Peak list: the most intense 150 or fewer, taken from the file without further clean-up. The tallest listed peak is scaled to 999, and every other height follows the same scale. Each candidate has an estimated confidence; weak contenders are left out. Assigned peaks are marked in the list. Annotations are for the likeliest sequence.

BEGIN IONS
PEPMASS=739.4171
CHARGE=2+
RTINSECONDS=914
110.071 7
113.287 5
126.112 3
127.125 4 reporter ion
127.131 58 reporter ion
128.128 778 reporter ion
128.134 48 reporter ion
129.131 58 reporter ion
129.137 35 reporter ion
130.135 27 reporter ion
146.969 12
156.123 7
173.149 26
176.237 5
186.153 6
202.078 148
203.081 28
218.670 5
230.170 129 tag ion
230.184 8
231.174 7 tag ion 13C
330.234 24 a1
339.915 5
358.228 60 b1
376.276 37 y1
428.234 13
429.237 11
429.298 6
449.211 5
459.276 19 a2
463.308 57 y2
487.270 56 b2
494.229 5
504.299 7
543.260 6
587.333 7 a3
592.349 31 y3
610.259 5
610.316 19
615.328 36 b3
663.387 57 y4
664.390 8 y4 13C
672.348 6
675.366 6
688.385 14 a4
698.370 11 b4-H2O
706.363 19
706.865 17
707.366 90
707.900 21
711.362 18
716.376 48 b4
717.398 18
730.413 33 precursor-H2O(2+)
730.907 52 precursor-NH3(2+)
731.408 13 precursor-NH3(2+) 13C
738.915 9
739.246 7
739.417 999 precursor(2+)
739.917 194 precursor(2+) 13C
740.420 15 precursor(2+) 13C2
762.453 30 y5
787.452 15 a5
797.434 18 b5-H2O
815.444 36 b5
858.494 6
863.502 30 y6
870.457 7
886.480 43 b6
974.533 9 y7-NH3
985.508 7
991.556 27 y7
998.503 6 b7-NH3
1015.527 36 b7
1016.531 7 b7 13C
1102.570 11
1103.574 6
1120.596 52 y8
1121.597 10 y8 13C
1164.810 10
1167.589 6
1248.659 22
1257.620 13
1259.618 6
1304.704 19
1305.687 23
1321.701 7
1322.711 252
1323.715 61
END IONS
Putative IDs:
1. [TMT6plex]-QEQTVAESK[TMT6plex], 99%
Modifications: a TMT 6/10/11-plex tag on the N-terminus and a TMT 6/10/11-plex tag on K9
Chemical formula: C57[13C]8H110N14[15N]2O22
Monoisotopic mass: 1476.8190 Da
Precursor mass error: +0.5 ppm
Backbone bonds with an ion: 8 of 8
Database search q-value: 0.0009
Protein: YceI family protein (EU348_01150, A0A411DHL6)
Observed mass: 1476.820 Da
Residues the ladder does not order: none

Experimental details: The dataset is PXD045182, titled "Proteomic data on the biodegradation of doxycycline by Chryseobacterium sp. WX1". Sample organism: Chryseobacterium sp. P567. Conditions of this sample: strain: WX1; material: cells; time: 24 h; medium: doxycycline degradation medium. The enzyme used for digestion was trypsin. Note that the data were acquired on Orbitrap Exploris 480 with HCD fragmentation.